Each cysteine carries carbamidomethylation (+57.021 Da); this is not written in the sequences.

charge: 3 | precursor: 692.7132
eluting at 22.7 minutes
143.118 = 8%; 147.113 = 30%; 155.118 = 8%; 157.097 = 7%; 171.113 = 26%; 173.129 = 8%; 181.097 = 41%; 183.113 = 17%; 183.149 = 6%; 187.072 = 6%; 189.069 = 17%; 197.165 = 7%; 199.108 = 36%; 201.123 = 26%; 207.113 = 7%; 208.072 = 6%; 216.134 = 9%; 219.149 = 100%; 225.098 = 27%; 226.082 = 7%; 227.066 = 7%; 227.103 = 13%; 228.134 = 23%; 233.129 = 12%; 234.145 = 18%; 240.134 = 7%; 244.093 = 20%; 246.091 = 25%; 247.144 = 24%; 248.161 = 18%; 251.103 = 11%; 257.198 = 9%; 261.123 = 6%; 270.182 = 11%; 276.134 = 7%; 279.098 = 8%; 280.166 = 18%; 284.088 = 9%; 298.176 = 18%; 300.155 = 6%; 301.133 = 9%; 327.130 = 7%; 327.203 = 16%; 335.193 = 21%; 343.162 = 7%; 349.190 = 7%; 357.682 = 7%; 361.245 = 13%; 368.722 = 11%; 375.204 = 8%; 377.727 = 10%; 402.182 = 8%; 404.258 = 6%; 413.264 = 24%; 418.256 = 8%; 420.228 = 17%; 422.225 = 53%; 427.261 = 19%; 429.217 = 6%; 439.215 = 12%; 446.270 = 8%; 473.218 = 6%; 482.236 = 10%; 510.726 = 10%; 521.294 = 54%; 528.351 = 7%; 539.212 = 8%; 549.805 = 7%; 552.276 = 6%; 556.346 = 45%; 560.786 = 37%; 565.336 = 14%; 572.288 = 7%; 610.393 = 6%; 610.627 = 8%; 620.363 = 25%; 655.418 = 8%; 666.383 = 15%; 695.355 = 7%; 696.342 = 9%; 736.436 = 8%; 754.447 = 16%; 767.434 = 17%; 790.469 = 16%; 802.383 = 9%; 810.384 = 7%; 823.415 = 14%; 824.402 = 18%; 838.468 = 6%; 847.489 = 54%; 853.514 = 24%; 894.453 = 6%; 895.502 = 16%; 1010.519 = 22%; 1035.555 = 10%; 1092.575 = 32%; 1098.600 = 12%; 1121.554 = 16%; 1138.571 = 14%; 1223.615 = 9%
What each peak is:
147.11 y1
234.15 y2
335.19 y3
422.23 y4
521.29 y5
620.36 y6
790.47 y8
847.49 y9
1035.56 y11
1092.58 y12
1223.62 y13
257.20 b2
556.35 b5
327.20 b6^2+
754.45 b7
377.73 b7^2+
853.51 b8
427.26 b8^2+
1098.60 b11
549.81 b11^2+
216.13 y2-H2O
736.44 b7-H2O
368.72 b7-H2O^2+
418.26 b8-H2O^2+
528.35 a5
228.13 internal GVA
246.09 internal MGG
270.18 internal VAV
280.17 internal PTV-H2O
298.18 internal PTV
300.16 internal DAL
429.22 internal PTVM
Peptide: KKDALPTVMGGMGVAVVSTSK - 99%
Modifications: none | Formula: C89H158N24O28S2 | Calculated monoisotopic mass: 2075.1119 Da | Share of listed intensity explained: 40% | Protein's organism: Vibrio anguillarum | Observed mass: 2075.118 Da

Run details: Sample source (organism): Vibrio anguillarum. Digested with trypsin. The mass spectrometer used was Q Exactive, with HCD as the fragmentation method.